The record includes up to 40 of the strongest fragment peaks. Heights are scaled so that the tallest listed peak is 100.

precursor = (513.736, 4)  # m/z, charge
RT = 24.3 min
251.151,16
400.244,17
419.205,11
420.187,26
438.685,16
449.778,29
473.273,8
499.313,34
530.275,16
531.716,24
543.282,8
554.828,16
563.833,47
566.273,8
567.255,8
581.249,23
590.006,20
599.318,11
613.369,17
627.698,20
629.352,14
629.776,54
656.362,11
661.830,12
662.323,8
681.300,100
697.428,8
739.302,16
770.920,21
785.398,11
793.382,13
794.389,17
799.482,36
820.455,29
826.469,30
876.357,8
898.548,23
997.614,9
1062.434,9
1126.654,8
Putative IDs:
- RFDFDIPVGEHGDNYDR - 99%
Formula: C90H126N26O30 | Cleavages seen: 9 of 16 | Protein: NADH-quinone oxidoreductase subunit D (nuoD, Q1D8S7) | Location: 265-281 | Specificity: one end was not made by the enzyme
Annotated peaks: y4 (567.255), y6 +GD (739.302), y7 +H (876.357), y7 2+ (438.685), y9 +GE (1062.434), y9 2+ (531.716), y10 2+ +V (581.249), y11 2+ +P (629.776), y11 3+ (420.187), b3 +RFD (419.205), b4 +F (566.273), b5 +D (681.300), b6 +I (794.389)

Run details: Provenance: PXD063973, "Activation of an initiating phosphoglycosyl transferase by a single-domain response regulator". Taxonomy: Myxococcus xanthus DK 1622. Protease for the digest: trypsin. The fragmentation method was HCD, and the measurements were made on Orbitrap Exploris 480.